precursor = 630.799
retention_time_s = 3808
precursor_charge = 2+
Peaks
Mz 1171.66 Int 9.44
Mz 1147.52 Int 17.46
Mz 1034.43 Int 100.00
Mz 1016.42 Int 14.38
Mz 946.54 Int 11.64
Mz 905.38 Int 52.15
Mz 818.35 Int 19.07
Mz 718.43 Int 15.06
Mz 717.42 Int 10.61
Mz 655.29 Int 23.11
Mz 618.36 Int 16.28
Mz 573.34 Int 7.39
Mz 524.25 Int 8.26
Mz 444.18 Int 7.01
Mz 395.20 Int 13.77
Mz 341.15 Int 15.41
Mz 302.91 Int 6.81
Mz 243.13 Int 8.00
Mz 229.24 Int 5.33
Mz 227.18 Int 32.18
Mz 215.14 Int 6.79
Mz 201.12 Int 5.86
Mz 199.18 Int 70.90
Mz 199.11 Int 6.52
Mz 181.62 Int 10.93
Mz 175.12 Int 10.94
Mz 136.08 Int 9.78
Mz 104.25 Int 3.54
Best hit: ILESYMEGYR
Certainty: 99%
Mods: none; Elemental formula: C56H85N13O18S; Theoretical neutral mass: 1259.5856 Da; Cleavages seen: 8 of 9; Observed mass: 1259.583 Da; Order taken from the database: G8-Y9
Peak assignments: 136.08 immonium Y; 175.12 y1+; 199.18 a2+; 227.18 b2+; 243.13 int. LE; 395.20 y3+; 444.18 y7-H2O++; 524.25 y4+; 655.29 y5+; 818.35 y6+; 905.38 y7+; 1016.42 y8-H2O+; 1034.43 y8+; 1147.52 y9+

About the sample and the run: Sample organism: Arabidopsis thaliana. Sample conditions: genotype: DCS3 overexpression (HA tag); treatment: immunoprecipitation bait DCS3 (HA tag). enzyme=trypsin. MS/MS on Orbitrap Fusion, fragmentation by HCD.